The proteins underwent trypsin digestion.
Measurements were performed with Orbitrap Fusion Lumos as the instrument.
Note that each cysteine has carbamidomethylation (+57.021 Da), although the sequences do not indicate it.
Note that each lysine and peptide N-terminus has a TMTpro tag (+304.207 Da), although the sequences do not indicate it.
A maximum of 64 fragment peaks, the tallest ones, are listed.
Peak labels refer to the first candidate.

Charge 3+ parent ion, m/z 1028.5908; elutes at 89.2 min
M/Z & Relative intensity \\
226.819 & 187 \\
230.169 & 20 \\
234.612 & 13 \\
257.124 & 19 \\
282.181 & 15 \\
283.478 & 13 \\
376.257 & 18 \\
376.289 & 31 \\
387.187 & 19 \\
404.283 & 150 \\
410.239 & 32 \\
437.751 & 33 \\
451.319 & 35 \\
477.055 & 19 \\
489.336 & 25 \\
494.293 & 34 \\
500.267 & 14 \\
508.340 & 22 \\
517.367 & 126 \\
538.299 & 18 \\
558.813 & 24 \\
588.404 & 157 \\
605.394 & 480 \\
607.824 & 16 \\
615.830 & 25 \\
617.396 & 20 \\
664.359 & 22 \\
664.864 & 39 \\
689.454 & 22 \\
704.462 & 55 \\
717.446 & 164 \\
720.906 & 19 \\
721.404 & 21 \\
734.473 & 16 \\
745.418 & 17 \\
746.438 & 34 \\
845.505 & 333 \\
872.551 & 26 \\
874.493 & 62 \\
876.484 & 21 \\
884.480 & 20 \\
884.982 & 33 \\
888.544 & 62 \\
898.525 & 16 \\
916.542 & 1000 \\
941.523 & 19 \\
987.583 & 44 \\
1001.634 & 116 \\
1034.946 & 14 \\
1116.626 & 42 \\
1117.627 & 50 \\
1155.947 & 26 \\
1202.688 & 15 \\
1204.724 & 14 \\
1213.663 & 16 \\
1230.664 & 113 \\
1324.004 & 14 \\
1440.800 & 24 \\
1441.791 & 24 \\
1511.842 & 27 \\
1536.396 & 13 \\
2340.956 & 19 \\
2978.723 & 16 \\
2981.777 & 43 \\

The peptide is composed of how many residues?
It contains 23 residues.

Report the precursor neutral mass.
3082.751 Da, from (m/z − 1.00728) × 3.

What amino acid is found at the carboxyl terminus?
Lysine, written K.

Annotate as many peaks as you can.
605.394 y3
1230.664 b8
874.493 b5
704.462 y4
1117.627 b7 iso1
987.583 b6
1116.626 b7
451.319 y1
746.438 b4
410.239 internal PLAQ
1511.842 b11
489.336 b2
1441.791 b10 iso1
1440.800 b10
508.340 y2
617.396 b3
387.187 internal LSGE
376.257 b1
538.299 internal PLAQQ
282.181 internal PLA

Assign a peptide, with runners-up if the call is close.
AIQQ[Deamidated]QIENPLAQQILSGELVPGK (90%)

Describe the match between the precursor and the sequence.
m/z calculated: 1028.5914. Resulting error: -0.6 ppm.

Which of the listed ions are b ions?
b1, b2, b3, b4, b5, b6, b7, b8, b10 and b11.

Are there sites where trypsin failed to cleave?
No, none.

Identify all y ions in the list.
y1, y2, y3 and y4.